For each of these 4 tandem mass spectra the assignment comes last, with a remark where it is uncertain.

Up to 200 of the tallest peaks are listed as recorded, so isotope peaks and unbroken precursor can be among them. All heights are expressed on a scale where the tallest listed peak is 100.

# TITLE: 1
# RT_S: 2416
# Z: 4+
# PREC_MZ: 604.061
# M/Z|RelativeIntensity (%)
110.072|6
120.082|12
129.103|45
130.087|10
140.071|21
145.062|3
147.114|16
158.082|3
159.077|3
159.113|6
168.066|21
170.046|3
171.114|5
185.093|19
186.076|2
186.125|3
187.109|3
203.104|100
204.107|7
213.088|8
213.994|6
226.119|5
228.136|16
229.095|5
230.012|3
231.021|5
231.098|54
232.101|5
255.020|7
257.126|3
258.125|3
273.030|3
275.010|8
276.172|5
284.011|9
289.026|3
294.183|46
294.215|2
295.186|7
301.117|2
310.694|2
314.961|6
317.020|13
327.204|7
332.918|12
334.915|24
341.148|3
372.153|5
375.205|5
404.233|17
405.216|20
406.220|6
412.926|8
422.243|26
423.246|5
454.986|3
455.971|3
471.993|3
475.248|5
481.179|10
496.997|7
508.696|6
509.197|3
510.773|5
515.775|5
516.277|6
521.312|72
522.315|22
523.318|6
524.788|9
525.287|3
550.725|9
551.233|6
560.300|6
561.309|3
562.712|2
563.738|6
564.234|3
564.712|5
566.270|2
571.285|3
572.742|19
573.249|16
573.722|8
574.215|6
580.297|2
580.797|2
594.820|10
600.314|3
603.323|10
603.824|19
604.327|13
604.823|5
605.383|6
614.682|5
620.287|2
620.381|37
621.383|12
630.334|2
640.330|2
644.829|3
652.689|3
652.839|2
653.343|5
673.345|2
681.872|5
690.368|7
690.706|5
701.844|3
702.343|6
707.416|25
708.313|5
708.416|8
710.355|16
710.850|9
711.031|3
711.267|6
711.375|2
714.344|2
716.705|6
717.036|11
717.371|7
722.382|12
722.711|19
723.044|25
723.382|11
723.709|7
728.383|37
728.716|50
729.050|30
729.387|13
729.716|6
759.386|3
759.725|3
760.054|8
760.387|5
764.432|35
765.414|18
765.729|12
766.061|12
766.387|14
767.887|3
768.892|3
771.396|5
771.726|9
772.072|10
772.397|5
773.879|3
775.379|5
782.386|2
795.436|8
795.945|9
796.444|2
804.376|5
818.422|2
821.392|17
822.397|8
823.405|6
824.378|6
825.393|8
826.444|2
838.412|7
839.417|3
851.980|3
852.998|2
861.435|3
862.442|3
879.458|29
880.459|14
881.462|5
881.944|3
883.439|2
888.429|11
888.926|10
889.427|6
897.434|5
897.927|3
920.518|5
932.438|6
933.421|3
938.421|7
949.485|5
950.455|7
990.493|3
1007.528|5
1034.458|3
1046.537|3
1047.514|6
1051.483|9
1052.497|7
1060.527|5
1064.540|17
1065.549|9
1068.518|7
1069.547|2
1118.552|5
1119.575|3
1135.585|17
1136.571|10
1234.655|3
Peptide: TENNDHINLKVAGQDGSVVQFK (70%) / TENNN(deam)HINLKVAGQDGSVVQFK (10%) / TENN(deam)NHINLKVAGQDGSVVQFK (5%) / TEN(deam)NNHINLKVAGQDGSVVQFK (5%)
Neutral mass: 2412.215 Da
Assignments under the best match: 110.072: Imm-H | 120.082: Imm-F | 129.103: y1-H2O+ | 130.087: y1-NH3+ | 145.062: GS internal | 147.114: y1+ | 159.113: SV-CO internal | 171.114: VA internal | 187.109: SV internal | 203.104: a2+ | 204.107: a2+ iso1 | 213.088: b2-H2O+ | 228.136: IN internal | 229.095: NN internal | 231.098: b2+ | 232.101: b2+ iso1 | 257.126: AGQ internal | 276.172: y2-H2O+ | 294.183: y2+ | 295.186: y2+ iso1 | 301.117: GQD internal | 310.694: y5++ | 327.204: VVQ internal | 372.153: AGQD internal | 375.205: VQF internal | 404.233: y3-H2O+ | 405.216: y3-NH3+ | 406.220: y3-NH3+ iso1 | 422.243: y3+ | 423.246: y3+ iso1 | 481.179: NNDH internal | 521.312: y4+ | 522.315: y4+ iso1 | 523.318: y4+ iso2 | 574.215: b5+ | 620.381: y5+ | 621.383: y5+ iso1 | 681.872: y13++ | 690.368: y19+++ | 690.706: y19+++ iso1 | 707.416: y6+ | 708.416: y6+ iso1 | 711.267: b6+ | 728.383: y20+++ | 728.716: y20+++ iso1 | 729.050: y20+++ iso2 | 729.387: y20+++ iso3 | 759.386: b14-NH3++ | 764.432: y7+ | 767.887: b14++ | 771.396: y21+++ | 771.726: y21+++ iso1 | 795.436: y15++ | 825.393: b15++ | 851.980: y16++ | 861.435: y8-H2O+ | 862.442: y8-H2O+ iso1 | 879.458: y8+ | 880.459: y8+ iso1 | 881.462: y8+ iso2 | 888.429: b17-H2O++ | 888.926: b17-H2O++ iso1 | 889.427: b17-H2O++ iso2 | 897.434: b17++ | 920.518: y17++ | 990.493: y9-NH3+ | 1007.528: y9+ | 1034.458: b9-NH3+ | 1046.537: y10-H2O+ | 1047.514: y10-NH3+ | 1051.483: b9+ | 1060.527: b20++ | 1064.540: y10+ | 1065.549: y10+ iso1 | 1118.552: y11-NH3+ | 1135.585: y11+ | 1234.655: y12+

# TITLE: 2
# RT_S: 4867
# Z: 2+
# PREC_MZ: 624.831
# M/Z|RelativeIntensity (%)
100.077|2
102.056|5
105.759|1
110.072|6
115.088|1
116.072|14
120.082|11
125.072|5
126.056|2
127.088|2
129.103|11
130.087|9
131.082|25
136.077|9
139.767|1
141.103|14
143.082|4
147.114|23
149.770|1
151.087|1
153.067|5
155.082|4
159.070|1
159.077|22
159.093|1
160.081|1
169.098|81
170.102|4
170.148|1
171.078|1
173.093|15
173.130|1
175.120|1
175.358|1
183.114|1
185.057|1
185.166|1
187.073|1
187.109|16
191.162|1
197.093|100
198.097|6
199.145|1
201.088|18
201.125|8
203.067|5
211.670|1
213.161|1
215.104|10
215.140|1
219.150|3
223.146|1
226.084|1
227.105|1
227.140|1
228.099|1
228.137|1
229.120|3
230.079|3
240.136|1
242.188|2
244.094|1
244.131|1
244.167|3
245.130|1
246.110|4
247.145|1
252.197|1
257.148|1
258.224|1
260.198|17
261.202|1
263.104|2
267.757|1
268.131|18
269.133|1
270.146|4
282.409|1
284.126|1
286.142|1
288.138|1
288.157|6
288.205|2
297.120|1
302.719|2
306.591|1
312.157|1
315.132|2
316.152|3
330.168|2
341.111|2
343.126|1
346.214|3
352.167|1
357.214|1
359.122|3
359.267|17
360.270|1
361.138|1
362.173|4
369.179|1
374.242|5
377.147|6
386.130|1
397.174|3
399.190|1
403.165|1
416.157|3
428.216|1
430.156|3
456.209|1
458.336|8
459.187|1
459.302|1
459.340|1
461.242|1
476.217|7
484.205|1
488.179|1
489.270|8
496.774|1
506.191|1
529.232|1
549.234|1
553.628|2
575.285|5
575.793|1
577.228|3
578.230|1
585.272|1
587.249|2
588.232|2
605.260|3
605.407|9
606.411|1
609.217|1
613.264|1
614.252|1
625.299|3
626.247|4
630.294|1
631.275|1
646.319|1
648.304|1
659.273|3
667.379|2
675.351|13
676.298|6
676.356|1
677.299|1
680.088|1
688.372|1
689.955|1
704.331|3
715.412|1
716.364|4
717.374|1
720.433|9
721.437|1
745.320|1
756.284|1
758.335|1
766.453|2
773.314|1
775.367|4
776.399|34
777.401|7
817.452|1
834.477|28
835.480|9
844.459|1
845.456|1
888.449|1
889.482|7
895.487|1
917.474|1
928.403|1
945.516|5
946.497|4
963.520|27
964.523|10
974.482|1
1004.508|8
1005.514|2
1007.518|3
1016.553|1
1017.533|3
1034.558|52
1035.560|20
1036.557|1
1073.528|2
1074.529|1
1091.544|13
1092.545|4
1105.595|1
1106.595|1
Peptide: (ac)-TAAENDFVVLK (99%)
Neutral mass: 1247.647 Da
Assignments: 102.056: Imm-E | 115.088: AA-CO internal | 116.072: a1+ | 120.082: Imm-F | 129.103: y1-H2O+ | 130.087: y1-NH3+ | 143.082: AA internal | 147.114: y1+ | 173.093: AE-CO internal | 185.166: VL-CO internal | 187.109: a2+ | 197.093: b2-H2O+ | 198.097: b2-H2O+ iso1 | 199.145: VV internal | 201.088: AE internal | 213.161: VL internal | 215.104: b2+ | 219.150: FV-CO internal | 226.084: EN-H2O internal | 230.079: ND internal | 242.188: y2-H2O+ | 244.094: EN internal | 247.145: FV internal | 260.198: y2+ | 261.202: y2+ iso1 | 263.104: DF internal | 268.131: b3-H2O+ | 269.133: b3-H2O+ iso1 | 286.142: b3+ | 297.120: AEN-H2O internal | 315.132: AEN internal | 341.111: END-H2O internal | 346.214: FVV internal | 359.122: END internal | 359.267: y3+ | 360.270: y3+ iso1 | 362.173: DFV internal | 377.147: NDF internal | 397.174: b4-H2O+ | 430.156: AEND internal | 458.336: y4+ | 459.302: FVVL internal | 459.340: y4+ iso1 | 461.242: DFVV internal | 476.217: NDFV internal | 506.191: ENDF internal | 529.232: b5+ | 605.407: y5+ | 606.411: y5+ iso1 | 720.433: y6+ | 721.437: y6+ iso1 | 773.314: b7-H2O+ | 817.452: y7-NH3+ | 834.477: y7+ | 835.480: y7+ iso1 | 945.516: y8-H2O+ | 946.497: y8-NH3+ | 963.520: y8+ | 964.523: y8+ iso1 | 1016.553: y9-H2O+ | 1017.533: y9-NH3+ | 1034.558: y9+ | 1035.560: y9+ iso1 | 1036.557: y9+ iso2 | 1105.595: y10+ | 1106.595: y10+ iso1

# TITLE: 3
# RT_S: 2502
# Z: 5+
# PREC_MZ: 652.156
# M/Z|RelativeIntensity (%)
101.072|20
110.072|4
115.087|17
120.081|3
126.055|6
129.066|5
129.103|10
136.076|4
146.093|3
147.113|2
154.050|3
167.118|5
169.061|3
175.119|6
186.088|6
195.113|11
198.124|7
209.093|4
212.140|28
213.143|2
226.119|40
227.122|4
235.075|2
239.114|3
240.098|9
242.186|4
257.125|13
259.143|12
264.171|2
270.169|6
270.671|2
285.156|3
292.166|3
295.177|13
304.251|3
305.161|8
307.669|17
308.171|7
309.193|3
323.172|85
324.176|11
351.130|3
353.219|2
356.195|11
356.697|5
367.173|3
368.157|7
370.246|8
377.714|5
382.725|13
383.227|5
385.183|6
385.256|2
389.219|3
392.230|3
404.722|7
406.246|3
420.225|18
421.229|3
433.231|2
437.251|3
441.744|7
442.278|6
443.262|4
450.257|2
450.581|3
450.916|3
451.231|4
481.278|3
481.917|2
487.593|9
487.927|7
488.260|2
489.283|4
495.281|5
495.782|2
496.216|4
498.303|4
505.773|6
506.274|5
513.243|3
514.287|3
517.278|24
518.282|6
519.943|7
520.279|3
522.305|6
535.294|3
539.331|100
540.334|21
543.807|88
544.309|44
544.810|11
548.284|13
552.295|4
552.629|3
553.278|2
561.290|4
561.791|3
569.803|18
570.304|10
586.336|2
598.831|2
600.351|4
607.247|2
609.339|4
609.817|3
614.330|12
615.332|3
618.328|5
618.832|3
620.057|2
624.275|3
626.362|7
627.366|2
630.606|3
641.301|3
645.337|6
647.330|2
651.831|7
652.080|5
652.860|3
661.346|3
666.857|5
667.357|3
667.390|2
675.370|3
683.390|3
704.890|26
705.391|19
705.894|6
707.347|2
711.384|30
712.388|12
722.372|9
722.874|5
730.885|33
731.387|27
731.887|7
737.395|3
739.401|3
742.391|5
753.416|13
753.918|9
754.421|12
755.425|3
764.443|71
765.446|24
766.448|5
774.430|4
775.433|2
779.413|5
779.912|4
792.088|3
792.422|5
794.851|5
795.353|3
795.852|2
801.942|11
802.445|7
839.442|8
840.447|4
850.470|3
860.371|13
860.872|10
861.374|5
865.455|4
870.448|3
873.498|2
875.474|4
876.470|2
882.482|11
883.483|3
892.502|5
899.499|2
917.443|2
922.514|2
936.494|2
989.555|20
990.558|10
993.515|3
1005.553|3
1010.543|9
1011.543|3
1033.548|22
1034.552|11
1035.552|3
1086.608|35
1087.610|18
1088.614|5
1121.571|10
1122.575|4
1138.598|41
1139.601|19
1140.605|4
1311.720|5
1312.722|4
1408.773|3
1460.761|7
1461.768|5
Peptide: KLQQQQQQQPPQPPPPPPQPPQPQPGPLR (99%)
Neutral mass: 3255.744 Da
Assignments: 101.072: Imm-Q | 167.118: PP-CO internal | 175.119: y1+ | 195.113: PP internal | 198.124: QP-CO internal | 226.119: QP internal | 227.122: QP internal iso1 | 242.186: b2+ | 257.125: QQ internal | 270.169: y5++ | 270.671: y5++ iso1 | 292.166: PPP internal | 323.172: QPP internal | 324.176: QPP internal iso1 | 353.219: b3-NH3+ | 370.246: b3+ | 377.714: b6++ | 382.725: y7++ | 383.227: y7++ iso1 | 385.183: QQQ internal | 385.256: y3+ | 389.219: PPPP internal | 420.225: PPQP internal | 421.229: PPQP internal iso1 | 433.231: b7-NH3++ | 441.744: b7++ | 442.278: y4+ | 451.231: QQPP internal | 481.278: b4-NH3+ | 495.281: y9++ | 495.782: y9++ iso1 | 498.303: b4+ | 505.773: b8++ | 506.274: b8++ iso1 | 513.243: QQQQ internal | 517.278: PPQPP internal | 518.282: PPQPP internal iso1 | 522.305: y5-NH3+ | 535.294: y10-NH3++ | 539.331: y5+ | 540.334: y5+ iso1 | 543.807: y10++ | 544.309: y10++ iso1 | 544.810: y10++ iso2 | 548.284: PQPPQ internal | 561.290: b9-NH3++ | 561.791: b9-NH3++ iso1 | 569.803: b9++ | 570.304: b9++ iso1 | 609.339: b5-NH3+ | 609.817: b10-NH3++ | 614.330: PPQPPP internal | 615.332: PPQPPP internal iso1 | 618.328: b10++ | 618.832: b10++ iso1 | 626.362: b5+ | 627.366: b5+ iso1 | 645.337: PPQPPQ internal | 666.857: b11++ | 667.357: b11++ iso1 | 667.390: y6+ | 704.890: y13++ | 705.391: y13++ iso1 | 705.894: y13++ iso2 | 722.372: b12-NH3++ | 722.874: b12-NH3++ iso1 | 730.885: b12++ | 731.387: b12++ iso1 | 731.887: b12++ iso2 | 737.395: b6-NH3+ | 753.416: y14++ | 753.918: y14++ iso1 | 754.421: y14++ iso2 | 764.443: y7+ | 765.446: y7+ iso1 | 766.448: y7+ iso2 | 779.413: b13++ | 779.912: b13++ iso1 | 801.942: y15++ | 802.445: y15++ iso1 | 850.470: y16++ | 865.455: b7-NH3+ | 875.474: y8-NH3+ | 876.470: y8-NH3+ iso1 | 882.482: b7+ | 883.483: b7+ iso1 | 892.502: y8+ | 989.555: y9+ | 990.558: y9+ iso1 | 993.515: b8-NH3+ | 1010.543: b8+ | 1011.543: b8+ iso1 | 1086.608: y10+ | 1087.610: y10+ iso1 | 1088.614: y10+ iso2 | 1121.571: b9-NH3+ | 1122.575: b9-NH3+ iso1 | 1138.598: b9+ | 1139.601: b9+ iso1 | 1140.605: b9+ iso2 | 1311.720: y12+ | 1312.722: y12+ iso1 | 1408.773: y13+ | 1460.761: b12+ | 1461.768: b12+ iso1

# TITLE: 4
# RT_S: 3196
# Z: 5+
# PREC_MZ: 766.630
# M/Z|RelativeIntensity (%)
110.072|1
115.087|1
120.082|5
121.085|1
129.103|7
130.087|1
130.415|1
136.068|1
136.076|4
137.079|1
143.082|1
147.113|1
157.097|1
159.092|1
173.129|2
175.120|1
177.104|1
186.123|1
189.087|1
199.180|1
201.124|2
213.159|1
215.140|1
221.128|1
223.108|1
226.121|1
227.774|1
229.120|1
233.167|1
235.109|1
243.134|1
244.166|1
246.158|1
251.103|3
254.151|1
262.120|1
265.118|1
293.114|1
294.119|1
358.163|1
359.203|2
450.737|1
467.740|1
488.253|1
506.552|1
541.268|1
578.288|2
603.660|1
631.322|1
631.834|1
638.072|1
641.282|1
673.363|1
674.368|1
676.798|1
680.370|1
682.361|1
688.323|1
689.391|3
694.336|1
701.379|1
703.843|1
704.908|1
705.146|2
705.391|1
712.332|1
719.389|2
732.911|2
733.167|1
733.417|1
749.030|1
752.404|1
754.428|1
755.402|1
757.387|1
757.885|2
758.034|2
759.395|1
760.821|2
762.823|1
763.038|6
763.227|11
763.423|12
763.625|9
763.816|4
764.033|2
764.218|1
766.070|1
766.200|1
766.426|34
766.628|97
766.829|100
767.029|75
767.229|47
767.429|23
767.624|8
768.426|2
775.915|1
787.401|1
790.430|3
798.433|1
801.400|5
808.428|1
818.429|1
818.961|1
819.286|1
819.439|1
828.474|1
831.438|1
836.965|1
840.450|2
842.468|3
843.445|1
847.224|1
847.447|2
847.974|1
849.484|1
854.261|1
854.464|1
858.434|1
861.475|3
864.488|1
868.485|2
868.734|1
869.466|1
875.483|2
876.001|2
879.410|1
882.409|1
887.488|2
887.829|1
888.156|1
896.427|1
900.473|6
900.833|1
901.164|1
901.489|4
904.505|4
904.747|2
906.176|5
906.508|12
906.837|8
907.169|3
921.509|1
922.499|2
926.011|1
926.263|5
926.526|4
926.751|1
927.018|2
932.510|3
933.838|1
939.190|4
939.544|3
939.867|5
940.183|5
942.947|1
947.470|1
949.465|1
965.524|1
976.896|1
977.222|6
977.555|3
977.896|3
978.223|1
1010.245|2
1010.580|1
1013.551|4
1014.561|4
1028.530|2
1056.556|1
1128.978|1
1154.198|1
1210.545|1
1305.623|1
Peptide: KSDIDEIVLVGGSTRIPKIQQLVKEFFNGKEPSR at M+1 (85%) / another sequence or form (15%)
Neutral mass: 3828.114 Da (M+1 peak)
Assignments: 120.082: Imm-F | 121.085: Imm-F iso1 | 175.120: y1+ | 359.203: y3+ | 450.737: b8++ | 467.740: y8++ | 488.253: y4+ | 541.268: y9++ | 673.363: y6+ | 674.368: y6+ iso1 | 688.323: b6+ | 719.389: y12++ | 762.823: p-H2O^5 | 766.426: p^5 | 766.628: p^5 iso1 | 766.829: p^5 iso2 | 767.029: p^5 iso3 | 775.915: y13++ | 787.401: y7+ | 801.400: b7+ | 831.438: y14-NH3++ | 842.468: b16++ | 900.473: b8+ | 906.176: y24+++ | 906.508: y24+++ iso1 | 906.837: y24+++ iso2 | 907.169: y24+++ iso3 | 939.190: y25+++ | 976.896: y26+++ | 977.222: y26+++ iso1 | 977.555: y26+++ iso2 | 977.896: y26+++ iso3 | 1013.551: b9+ | 1014.561: b9+ iso1 | 1128.978: y30+++

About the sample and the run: Source organism: Homo sapiens. Enzyme: trypsin. Fragmentation | HCD.